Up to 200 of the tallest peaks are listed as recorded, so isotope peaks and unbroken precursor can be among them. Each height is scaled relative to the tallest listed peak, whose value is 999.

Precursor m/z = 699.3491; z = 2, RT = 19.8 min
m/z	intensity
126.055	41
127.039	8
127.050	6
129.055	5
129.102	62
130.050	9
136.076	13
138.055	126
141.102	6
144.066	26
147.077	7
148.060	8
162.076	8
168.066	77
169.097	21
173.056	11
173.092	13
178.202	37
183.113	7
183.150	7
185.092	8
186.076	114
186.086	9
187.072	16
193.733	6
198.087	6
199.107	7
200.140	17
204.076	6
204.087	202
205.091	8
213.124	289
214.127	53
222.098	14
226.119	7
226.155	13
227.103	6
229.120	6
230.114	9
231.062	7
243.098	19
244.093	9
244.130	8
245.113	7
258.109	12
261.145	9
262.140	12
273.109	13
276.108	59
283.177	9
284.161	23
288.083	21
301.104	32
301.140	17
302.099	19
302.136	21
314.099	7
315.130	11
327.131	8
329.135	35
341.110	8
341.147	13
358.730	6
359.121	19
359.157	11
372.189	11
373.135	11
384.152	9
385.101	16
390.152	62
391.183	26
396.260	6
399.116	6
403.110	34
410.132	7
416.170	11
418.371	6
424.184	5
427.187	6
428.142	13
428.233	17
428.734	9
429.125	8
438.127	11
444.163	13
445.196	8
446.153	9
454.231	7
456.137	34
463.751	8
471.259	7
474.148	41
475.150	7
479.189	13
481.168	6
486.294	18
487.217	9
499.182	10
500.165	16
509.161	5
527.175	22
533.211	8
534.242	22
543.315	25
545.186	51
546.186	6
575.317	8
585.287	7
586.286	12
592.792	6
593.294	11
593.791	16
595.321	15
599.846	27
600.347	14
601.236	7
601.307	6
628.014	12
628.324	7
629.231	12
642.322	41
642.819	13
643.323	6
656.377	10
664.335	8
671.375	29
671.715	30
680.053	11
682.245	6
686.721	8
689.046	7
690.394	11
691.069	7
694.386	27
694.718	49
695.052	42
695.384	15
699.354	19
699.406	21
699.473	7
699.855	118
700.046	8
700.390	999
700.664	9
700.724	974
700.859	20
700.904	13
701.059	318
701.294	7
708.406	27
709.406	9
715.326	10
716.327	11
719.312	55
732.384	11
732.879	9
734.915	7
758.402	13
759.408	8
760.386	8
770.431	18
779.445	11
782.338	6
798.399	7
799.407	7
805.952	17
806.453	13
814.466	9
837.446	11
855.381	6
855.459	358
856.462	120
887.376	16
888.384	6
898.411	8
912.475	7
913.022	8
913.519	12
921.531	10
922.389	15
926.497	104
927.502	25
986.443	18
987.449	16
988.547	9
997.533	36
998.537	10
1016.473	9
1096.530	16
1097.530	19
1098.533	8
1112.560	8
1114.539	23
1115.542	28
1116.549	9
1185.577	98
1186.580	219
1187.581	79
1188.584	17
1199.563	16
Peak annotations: {"183.113": "b2-17", "200.140": "b2", "213.124": "y2", "214.127": "y2 M+1", "284.161": "y3", "372.189": "b4", "487.217": "b5", "593.294": "b12^2", "593.791": "b12^2 M+1", "699.354": "prec^2", "715.326": "b7", "798.399": "y8", "799.407": "y8 M+1", "887.376": "b9", "888.384": "b9 M+1", "1096.530": "b11-18", "1097.530": "b11-18 M+1", "1098.533": "b11-18 M+2", "1114.539": "b11", "1115.542": "b11 M+1", "1116.549": "b11 M+2", "1185.577": "b12"}
Top hit: AKGDDIDGDKVAPP (prob. 98%)
PTMs: none; Formula: C59H96N16O23; Theoretical neutral mass: 1396.6834 Da; Error: +0.2 ppm; Intensity explained: 10%; Bonds covered: 8 of 13; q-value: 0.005; Protein: Phosphate transporter (LOC112275027, A0A2K1IPB6); Position in protein: 279-292; Stretches of unproven order: A1-K2, G3-D4, G8-D9, K10-V11

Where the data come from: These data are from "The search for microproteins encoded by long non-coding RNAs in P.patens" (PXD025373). Sample: Physcomitrium patens. Protease: none. The measurements used Q Exactive HF as the mass spectrometer and HCD for fragmentation.